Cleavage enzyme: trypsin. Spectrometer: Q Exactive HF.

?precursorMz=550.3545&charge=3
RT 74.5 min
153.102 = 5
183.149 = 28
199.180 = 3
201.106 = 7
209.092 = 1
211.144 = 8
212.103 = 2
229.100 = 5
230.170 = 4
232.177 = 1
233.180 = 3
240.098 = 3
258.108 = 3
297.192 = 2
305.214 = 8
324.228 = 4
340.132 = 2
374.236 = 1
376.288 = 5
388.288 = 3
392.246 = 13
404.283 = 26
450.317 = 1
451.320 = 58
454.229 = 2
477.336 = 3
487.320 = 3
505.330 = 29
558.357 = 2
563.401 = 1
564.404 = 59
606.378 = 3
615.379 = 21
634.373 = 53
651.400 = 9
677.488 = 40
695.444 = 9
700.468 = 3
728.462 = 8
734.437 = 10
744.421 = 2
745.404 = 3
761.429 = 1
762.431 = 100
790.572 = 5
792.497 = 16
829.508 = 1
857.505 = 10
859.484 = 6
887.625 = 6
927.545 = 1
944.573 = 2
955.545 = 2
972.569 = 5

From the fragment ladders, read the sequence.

Precursor: m/z 550.3545; charge: 3+; neutral mass: 1648.042 Da.

y ions in order from the C-terminus, measured from water plus a proton (19.018):
y1 451.320: +432.302 = K(+304.21)
y2 564.404: +113.084 = L/I
y3 677.488: +113.084 = L/I
y4 790.572: +113.084 = L/I
y5 887.625: +97.053 = P
Subtract the last y ion from the whole peptide (MH+): 761.42 = a gap, not read here

In the b series, reading runs from the N-terminus and begins at a proton (1.007):
b1 392.246: +391.239 = S with the terminal +304.21
b2 505.330: +113.084 = L/I
b3 634.373: +129.043 = E
b4 762.431: +128.058 = Q
b5 859.484: +97.053 = P
b6 972.569: +113.085 = L/I
From the end of the b ladder to the whole peptide (MH+, less water): 658.47 = a gap, not read here

[TMTpro]-SIEQPILLK[TMTpro] is the matched peptide, and its calculated mass is 1648.042 Da. Telling L from I takes more than these masses.

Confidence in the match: 99%
Peak labels: {"internal PI-CO": 183.149, "internal PI": 211.144, "internal EQ-H2O": 240.098, "internal EQ": 258.108, "tag ion": 305.214, "internal PIL": 324.228, "b1": 392.246, "y1": 451.320, "a2": 477.336, "b2-H2O": 487.320, "b2": 505.330, "y2": 564.404, "a3": 606.378, "b3": 634.373, "y3": 677.488, "a4": 734.437, "b4-H2O": 744.421, "b4-NH3": 745.404, "b4": 762.431, "y4": 790.572, "b5": 859.484, "y5": 887.625, "a6": 944.573, "b6-NH3": 955.545, "b6": 972.569}